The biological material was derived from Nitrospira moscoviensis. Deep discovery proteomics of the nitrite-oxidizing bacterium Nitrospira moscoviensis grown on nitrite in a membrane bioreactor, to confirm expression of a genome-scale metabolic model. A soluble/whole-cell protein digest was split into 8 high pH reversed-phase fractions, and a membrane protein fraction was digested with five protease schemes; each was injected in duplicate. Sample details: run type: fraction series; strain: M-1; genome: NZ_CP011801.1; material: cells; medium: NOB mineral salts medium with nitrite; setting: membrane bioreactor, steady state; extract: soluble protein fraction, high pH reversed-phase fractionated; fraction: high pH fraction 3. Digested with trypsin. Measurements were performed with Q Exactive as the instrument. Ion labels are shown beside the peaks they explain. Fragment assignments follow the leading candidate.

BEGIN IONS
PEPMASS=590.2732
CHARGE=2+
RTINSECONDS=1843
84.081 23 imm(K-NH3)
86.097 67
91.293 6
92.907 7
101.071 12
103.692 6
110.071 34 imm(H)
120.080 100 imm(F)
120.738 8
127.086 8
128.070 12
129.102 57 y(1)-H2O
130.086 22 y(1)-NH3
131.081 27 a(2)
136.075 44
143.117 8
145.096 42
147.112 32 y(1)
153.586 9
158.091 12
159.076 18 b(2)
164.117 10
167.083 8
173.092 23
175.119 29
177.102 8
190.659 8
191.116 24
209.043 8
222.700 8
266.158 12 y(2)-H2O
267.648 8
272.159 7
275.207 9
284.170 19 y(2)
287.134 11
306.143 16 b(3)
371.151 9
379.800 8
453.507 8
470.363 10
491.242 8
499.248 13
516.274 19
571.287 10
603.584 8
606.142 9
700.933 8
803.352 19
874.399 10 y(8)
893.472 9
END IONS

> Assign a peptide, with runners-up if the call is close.
SAFAGFDAEHK, very high

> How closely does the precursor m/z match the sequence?
Theoretical m/z 590.2751; mass error -3.2 ppm.

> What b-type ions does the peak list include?
b2 and b3.

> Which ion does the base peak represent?
m/z 120.080 is imm(F): the immonium ion of phenylalanine.